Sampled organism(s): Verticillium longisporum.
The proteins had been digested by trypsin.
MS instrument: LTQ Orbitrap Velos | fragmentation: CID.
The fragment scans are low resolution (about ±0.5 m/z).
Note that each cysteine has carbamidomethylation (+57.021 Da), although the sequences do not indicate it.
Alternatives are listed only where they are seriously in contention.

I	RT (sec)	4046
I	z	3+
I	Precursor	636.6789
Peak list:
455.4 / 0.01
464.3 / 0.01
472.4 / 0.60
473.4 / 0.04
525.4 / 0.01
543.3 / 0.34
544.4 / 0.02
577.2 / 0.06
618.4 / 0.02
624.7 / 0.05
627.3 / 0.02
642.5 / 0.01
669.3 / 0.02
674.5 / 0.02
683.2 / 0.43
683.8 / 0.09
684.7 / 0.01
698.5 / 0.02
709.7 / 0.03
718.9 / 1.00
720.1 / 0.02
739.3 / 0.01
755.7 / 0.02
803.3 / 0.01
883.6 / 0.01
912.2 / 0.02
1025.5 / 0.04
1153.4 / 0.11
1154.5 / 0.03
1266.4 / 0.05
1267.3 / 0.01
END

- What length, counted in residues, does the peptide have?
  It contains 18 residues.

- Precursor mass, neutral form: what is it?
  From (m/z − 1.00728) × 3 we get 1907.015 Da.

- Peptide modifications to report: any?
  Modifications to report: none.

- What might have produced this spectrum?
  DGYQYATILGALVAPLSR [99%]

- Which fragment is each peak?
  718.9 b14^2; 472.4 y4; 683.2 b13^2; 543.3 y5; 1153.4 b11; 577.2 b11^2; 624.7 b12-18^2; 473.4 y4 13C; 1025.5 b9; 1154.5 b11 13C; 544.4 y5 13C; 627.3 b5; 883.6 y9

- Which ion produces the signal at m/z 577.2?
  For m/z 577.2, the assignment is b11^2: the first 11 residues (DGYQYATILGA), charge 2+.